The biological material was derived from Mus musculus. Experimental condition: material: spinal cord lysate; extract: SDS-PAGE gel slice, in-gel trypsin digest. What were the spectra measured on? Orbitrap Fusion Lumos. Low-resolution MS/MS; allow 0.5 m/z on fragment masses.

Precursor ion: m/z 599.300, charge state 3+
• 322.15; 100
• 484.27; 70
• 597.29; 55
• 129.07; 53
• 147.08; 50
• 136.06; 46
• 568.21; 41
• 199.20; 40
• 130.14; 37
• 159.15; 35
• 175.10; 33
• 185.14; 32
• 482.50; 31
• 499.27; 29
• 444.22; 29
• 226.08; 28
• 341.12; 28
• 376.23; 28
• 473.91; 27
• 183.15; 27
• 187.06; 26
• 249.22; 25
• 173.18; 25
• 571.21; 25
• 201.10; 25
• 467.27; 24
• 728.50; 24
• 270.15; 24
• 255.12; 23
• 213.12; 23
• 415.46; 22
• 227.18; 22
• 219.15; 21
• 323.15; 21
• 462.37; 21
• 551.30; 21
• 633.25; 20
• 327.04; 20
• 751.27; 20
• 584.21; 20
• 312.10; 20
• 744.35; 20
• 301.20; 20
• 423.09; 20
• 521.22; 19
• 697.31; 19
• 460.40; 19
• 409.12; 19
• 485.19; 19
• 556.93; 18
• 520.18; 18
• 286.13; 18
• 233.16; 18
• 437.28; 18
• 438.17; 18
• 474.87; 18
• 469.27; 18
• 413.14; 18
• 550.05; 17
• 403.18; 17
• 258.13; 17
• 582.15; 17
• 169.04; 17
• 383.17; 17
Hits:
1. IRVDIMENQIM(+15.99)DFR, 0.70
2. IRVDIM(+15.99)ENQIMDFR, 0.30
From protein: Glutathione S-transferase Mu 5 (Gstm5, P48774)
Protein's organism: Mus musculus
Ion assignments for the leading candidate:
- y1+, 175.10
- y2+, 322.15
- y3+, 437.28
- y4+, 584.21
- y5+, 697.31
- b2+, 270.15
- b2++, 136.06
- b3++, 185.14
- b4+, 484.27
- b5+, 597.29
- b6+, 728.50
- b4-NH3+, 467.27
- b4+ iso1, 485.19